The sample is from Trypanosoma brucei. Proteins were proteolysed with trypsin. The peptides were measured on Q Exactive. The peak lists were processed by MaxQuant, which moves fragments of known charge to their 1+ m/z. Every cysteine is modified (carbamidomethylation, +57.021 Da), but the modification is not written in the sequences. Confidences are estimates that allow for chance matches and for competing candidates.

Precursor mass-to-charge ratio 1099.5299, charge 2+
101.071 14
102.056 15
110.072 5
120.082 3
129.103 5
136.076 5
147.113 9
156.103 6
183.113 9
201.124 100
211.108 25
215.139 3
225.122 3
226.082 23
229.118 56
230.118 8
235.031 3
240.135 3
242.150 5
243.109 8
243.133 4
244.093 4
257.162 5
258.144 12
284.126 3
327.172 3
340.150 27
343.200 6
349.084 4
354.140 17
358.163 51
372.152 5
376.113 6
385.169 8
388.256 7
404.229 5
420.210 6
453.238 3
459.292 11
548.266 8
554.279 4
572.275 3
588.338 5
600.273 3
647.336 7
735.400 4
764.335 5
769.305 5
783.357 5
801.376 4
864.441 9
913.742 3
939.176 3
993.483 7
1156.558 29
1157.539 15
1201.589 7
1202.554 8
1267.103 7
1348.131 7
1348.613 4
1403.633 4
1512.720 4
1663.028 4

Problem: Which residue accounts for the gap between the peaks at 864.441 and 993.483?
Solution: Taking the difference yields 129.042, in agreement with glutamate (E), residue mass 129.043.

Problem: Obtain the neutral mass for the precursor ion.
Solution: M = (m/z − 1.00728) × 2 = 2197.045 Da.

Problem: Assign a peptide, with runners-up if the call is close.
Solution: EVELTNDQLYEEFEAIQK
How sure: 0.99

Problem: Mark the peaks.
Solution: 101.071 (Q immonium); 102.056 (a1); 120.082 (F immonium); 129.103 (y1-H2O); 136.076 (Y immonium); 147.113 (y1); 201.124 (a2); 211.108 (b2-H2O); 215.139 (int. LT); 225.122 (int. EL-H2O); 229.118 (b2); 242.150 (int. QL); 243.133 (int. EL); 244.093 (int. DQ); 257.162 (y2-H2O); 258.144 (y2-NH3); 340.150 (b3-H2O); 358.163 (b3); 388.256 (y3); 453.238 (b4-H2O); 459.292 (y4); 554.279 (b5-H2O); 588.338 (y5); 735.400 (y6); 783.357 (b7-H2O); 801.376 (b7); 864.441 (y7); 993.483 (y8); 1156.558 (y9); 1512.720 (y12)

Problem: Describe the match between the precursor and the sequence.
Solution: The theoretical m/z is 1099.5286, which gives an error of +1.2 ppm.

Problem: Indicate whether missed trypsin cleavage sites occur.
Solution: No site was missed.

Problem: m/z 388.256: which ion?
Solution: The signal at m/z 388.256 is annotated y3: the last 3 residues (IQK), charge 1+.

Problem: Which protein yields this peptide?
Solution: Expression site-associated gene 7 (ESAG7) protein (Tb427.BES28.2, B3GVH0), residues 319 to 336 (other genes whose proteins hold it: 4).